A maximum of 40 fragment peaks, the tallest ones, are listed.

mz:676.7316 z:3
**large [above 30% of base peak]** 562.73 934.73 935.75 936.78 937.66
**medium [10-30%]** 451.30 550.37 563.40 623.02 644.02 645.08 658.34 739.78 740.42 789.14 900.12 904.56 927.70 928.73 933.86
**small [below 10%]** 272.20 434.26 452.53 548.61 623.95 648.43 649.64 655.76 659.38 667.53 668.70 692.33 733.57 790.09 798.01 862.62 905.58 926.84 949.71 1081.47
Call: (+304.21)-EEEK(+304.21)PQEVK(+304.21) - 99%
Explained intensity: 25% | Cleavages seen: 6 of 8 | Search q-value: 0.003 | Species: Homo sapiens | Measured neutral mass: 2027.173 Da | Residues whose order the peaks leave open: P5-E7
Fragment matches: {"434.26": "b1", "451.30": "y1", "550.37": "y2", "562.73": "b4++", "692.33": "b3", "733.57": "y7++", "739.78": "b7++", "789.14": "y8-H2O++ or b8++", "798.01": "y8++", "904.56": "y5", "905.58": "y5 isotope"}

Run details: The sample comes from Homo sapiens. Sample details: material: retina (macular punch inferior to fovea); mixed in multiplex: post-mortem interval 12 h and 18 h, 7 donors; fraction: high pH fraction 21% acetonitrile. Cleavage enzyme: trypsin. Instrument: Orbitrap Eclipse (fragmentation by CID). The fragment scans are low resolution (about ±0.5 m/z).